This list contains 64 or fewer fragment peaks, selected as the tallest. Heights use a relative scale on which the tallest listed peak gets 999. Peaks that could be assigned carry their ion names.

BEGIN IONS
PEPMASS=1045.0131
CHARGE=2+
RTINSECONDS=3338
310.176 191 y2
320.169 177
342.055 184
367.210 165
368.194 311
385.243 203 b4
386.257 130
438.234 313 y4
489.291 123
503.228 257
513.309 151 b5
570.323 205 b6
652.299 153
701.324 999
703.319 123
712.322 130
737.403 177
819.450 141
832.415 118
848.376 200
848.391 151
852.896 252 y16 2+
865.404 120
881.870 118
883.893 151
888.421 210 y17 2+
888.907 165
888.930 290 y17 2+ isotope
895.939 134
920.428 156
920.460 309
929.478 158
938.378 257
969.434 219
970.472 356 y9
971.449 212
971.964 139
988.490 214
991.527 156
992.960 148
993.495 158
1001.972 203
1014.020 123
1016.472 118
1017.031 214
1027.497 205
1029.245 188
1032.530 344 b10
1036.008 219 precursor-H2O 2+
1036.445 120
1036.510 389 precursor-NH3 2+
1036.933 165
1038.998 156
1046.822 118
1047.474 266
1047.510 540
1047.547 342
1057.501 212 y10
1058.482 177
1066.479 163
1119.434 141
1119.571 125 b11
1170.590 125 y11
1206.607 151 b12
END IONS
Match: VTIAQGYDALSSM(+15.99)ANIAGYK
Reliability: 0.99
Mods: oxidation on M13
Molecular formula: C91H145N23O31S
Calculated mass: 2088.0198 Da
Explained intensity: 28%
Bonds covered: 10 of 19
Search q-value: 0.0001
Organism: Bos taurus

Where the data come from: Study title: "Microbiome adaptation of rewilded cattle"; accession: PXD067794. The material is from Bos taurus. Sample details: material: feces; setting: rewilded free-ranging herd, forest and coastal foraging; extract: microbial cell protein, in-gel tryptic digest. Proteins were digested with trypsin. MS instrument: timsTOF Pro.